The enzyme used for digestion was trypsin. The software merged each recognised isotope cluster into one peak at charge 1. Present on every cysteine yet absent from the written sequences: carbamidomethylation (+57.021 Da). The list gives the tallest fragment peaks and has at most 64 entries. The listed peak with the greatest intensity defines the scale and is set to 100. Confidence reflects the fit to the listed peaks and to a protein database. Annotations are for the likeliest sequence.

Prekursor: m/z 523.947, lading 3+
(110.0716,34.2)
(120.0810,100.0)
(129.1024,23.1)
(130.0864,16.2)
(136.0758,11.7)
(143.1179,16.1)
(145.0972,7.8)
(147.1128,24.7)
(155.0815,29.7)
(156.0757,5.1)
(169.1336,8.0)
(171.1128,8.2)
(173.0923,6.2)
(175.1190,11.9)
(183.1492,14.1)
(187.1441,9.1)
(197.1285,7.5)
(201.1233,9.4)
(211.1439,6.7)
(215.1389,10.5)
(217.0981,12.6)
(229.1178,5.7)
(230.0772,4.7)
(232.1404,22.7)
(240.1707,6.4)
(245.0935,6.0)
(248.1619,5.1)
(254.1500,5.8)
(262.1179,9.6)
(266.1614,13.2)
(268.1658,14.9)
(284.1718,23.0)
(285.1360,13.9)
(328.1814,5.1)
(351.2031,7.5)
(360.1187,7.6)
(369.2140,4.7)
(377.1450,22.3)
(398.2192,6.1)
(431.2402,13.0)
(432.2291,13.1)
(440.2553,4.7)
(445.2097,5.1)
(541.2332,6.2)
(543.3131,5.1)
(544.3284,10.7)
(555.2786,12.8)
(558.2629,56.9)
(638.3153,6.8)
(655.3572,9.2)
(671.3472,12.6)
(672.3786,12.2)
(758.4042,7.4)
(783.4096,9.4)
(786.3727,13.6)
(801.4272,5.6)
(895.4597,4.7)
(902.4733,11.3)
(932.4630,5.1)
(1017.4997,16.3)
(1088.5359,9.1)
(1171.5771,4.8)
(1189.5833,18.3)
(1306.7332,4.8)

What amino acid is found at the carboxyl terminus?
K, that is, lysine.

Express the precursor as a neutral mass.
M = (m/z − 1.00728) × 3 = 1568.819 Da.

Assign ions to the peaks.
147.1128: y1 +K
284.1718: y2 +H
431.2402: y3 +F
544.3284: y4 +L
672.3786: y5 +Q
801.4272: y6 +E
902.4733: y7 +T
1017.4997: y8 +D
1088.5359: y9 +A
1189.5833: y10 +T
211.1439: b2 +LP
268.1658: b3 +G
129.1024: y1-H2O
130.0864: y1-NH3
266.1614: y2-H2O
655.3572: y5-NH3
328.1814: y5-NH3²⁺
783.4096: y6-H2O
1171.5771: y10-H2O
671.3472: y12-H2O²⁺
183.1492: a2
240.1707: a3
143.1179: internal GI-CO
145.0972: internal TA-CO
155.0815: internal PG
171.1128: internal GI
173.0923: internal TA
187.1441: internal IT-CO
197.1285: internal IT-H2O
215.1389: internal IT
285.1360: internal FH
369.2140: internal PGIT
398.2192: internal LFH
555.2786: internal PGITAD
110.0716: imm. H
120.0810: imm. F

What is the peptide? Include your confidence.
1) LPGITADTEQLFHK	99%